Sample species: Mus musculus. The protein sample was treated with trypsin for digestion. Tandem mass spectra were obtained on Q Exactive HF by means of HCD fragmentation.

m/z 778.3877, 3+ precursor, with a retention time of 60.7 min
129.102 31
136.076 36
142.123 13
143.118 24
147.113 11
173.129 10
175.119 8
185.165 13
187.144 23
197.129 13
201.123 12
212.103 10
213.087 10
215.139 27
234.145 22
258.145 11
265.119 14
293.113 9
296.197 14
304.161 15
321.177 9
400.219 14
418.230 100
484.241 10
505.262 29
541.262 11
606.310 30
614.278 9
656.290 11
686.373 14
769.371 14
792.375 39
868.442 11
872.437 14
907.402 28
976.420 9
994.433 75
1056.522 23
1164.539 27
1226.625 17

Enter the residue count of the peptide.
A total of 23 residues.

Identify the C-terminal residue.
Lysine, symbol K.

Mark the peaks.
147.113 → y1 +K
234.145 → y2 +S
321.177 → y3 +S
418.230 → y4 +P
505.262 → y5 +S
606.310 → y6 +T
792.375 → y8 +GE
907.402 → y9 +D
994.433 → y10 +S
1164.539 → y12 +GI
215.139 → b2 +IT
686.373 → b6
1056.522 → b10
1226.625 → b12 +LG
129.102 → y1-H2O
400.219 → y4-H2O
976.420 → y10-H2O
197.129 → b2-H2O
296.197 → b3-H2O
484.241 → b9-H2O(2+)
187.144 → a2
173.129 → internal TV-CO
201.123 → internal TV
213.087 → internal DP
258.145 → internal EK
541.262 → internal PDSALG

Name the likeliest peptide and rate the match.
ITVEKDPDSALGISDGETSPSSK
Reliability: very high

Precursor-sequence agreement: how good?
Theoretical m/z = 778.3833, thus error = +5.6 ppm.